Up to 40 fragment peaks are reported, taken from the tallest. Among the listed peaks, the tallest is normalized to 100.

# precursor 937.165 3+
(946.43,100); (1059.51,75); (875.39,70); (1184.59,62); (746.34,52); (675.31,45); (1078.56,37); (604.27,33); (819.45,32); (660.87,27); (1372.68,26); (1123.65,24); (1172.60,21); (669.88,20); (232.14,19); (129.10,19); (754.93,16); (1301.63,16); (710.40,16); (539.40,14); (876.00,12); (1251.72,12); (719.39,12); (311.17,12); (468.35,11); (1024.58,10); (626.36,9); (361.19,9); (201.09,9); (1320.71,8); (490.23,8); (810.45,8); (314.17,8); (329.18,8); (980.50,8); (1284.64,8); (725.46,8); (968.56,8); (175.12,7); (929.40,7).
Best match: KILLAGEGGQGVQSVAEILAEAANEEGR [0.50]; KILLAGEGGQGVQSVAEIIAEAANEEGR [0.50]
The sequence fits with Ile and with Leu.
Peak identities under the best match:
175.12 → y1
232.14 → y2
361.19 → y3
490.23 → y4
604.27 → y5
675.31 → y6
746.34 → y7
875.39 → y8
946.43 → y9
1059.51 → y10
1172.60 → y11
1301.63 → y12
1372.68 → y13
1284.64 → y26++
468.35 → b4
539.40 → b5
725.46 → b7
1024.58 → b11
1123.65 → b12
1251.72 → b13
626.36 → b13++
669.88 → b14++
754.93 → b16++
819.45 → b17++
876.00 → b18++
929.40 → y9-NH3
660.87 → b14-H2O++
710.40 → b15-H2O++
810.45 → b17-H2O++
201.09 → int. AE
314.17 → int. AEI

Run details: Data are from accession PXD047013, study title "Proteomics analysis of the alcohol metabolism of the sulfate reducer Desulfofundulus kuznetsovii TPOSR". organism=Desulfofundulus sp. TPOSR. Experimental condition: strain: TPOSR (DSM 110707); genome: GCF_011393055.1; material: cells; treatment: lactate (20 mM) as electron donor; time: mid-exponential phase. Proteins were proteolysed with trypsin. Setup: Orbitrap Exploris 480, HCD.